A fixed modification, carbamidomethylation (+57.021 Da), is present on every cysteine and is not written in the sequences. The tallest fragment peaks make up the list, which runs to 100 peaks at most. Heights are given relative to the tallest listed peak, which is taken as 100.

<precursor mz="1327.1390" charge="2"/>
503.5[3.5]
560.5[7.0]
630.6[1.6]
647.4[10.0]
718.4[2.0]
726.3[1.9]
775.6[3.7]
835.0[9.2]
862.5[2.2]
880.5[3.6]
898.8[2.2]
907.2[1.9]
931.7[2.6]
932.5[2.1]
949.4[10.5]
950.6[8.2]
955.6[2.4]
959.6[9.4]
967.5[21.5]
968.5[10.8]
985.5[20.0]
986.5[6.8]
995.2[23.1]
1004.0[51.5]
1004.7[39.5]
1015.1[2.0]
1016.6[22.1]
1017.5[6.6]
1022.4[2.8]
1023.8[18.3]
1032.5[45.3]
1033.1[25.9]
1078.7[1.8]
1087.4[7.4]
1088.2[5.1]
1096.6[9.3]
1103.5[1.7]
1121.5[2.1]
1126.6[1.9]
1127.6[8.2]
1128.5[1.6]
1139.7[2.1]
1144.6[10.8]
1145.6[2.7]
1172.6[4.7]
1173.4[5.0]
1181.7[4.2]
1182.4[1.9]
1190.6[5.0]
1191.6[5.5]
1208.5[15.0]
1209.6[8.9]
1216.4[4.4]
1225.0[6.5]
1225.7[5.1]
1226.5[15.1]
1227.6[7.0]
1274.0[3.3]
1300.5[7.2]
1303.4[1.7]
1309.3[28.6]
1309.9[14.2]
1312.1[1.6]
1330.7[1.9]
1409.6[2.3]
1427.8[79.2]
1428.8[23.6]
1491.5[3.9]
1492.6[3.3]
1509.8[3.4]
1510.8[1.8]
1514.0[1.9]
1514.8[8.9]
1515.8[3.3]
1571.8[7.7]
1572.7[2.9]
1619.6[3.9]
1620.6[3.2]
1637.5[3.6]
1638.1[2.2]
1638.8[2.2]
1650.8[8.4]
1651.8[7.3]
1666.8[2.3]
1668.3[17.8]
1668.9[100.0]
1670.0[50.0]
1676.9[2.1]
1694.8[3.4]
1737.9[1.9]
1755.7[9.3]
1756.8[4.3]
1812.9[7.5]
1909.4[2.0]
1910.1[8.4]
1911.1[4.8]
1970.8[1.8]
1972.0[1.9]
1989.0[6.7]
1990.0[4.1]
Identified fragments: y5 = 503.5, y6 = 560.5, y8 = 718.4, y9 = 775.6, y10 = 862.5, y11 = 959.6, y12 = 1016.6, y13 = 1144.6, y16 = 1427.8, y17 = 1514.8, y18 = 1571.8, y19 = 1668.9, y19^2 = 835.0, y20 = 1755.7, y21 = 1812.9, y22 = 1910.1, y22^2 = 955.6, y23^2 = 1004.0, y24^2 = 1032.5, y25^2 = 1096.6, y27^2 = 1181.7, b11 = 985.5, b13 = 1139.7, b14 = 1226.5, b17 = 1509.8, b19 = 1694.8, y13-H2O = 1126.6, y13-NH3 = 1127.6, y19-H2O = 1650.8, y23-H2O^2 = 995.2, y24-H2O^2 = 1023.8, b10-H2O = 880.5, b11-H2O = 967.5, b13-H2O = 1121.5, b14-H2O = 1208.5, b19-H2O = 1676.9, b7 or y7 = 647.4, b11 M+1 = 986.5, y12 M+1 = 1017.5, y13-NH3 M+1 = 1128.5, y13 M+1 = 1145.6, b14 M+1 = 1227.6, y16 M+1 = 1428.8, b17 M+1 = 1510.8, y17 M+1 = 1515.8, y18 M+1 = 1572.7, y19 M+1 = 1670.0, y20 M+1 = 1756.8, y22 M+1 = 1911.1
Proposed sequence: GFSGLQGPPGSPGSPGEQGPSGASGPAGPR[Label:13C(6)]
Certainty: 99%
Mods: a heavy SILAC label on R30
Chemical formula: C106[13C]6H171N35O40
Share of listed intensity explained: 69%
Bond coverage: 19 of 29
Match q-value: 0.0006
Species: Mus musculus
Measured neutral mass: 2652.263 Da

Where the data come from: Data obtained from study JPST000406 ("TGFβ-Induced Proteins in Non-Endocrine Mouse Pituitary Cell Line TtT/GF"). The sample analysed here came from Mus musculus. TtT/GF cells SILAC-labelled (light Arg/Lys vs 13C6 Arg/Lys); vehicle (light) mixed with TGFβ or SB431542 (heavy) samples; proteins fractionated into about 24 fractions; LC-MS/MS on LTQ Orbitrap. Experimental condition: strain: TtT/GF; material: cultured cells; silac mix: vehicle (light) and TGFβ (heavy); fraction: fraction 13. Protein cleavage by trypsin. Acquisition instrument: LTQ Orbitrap. Fragment tolerance: 0.5 m/z.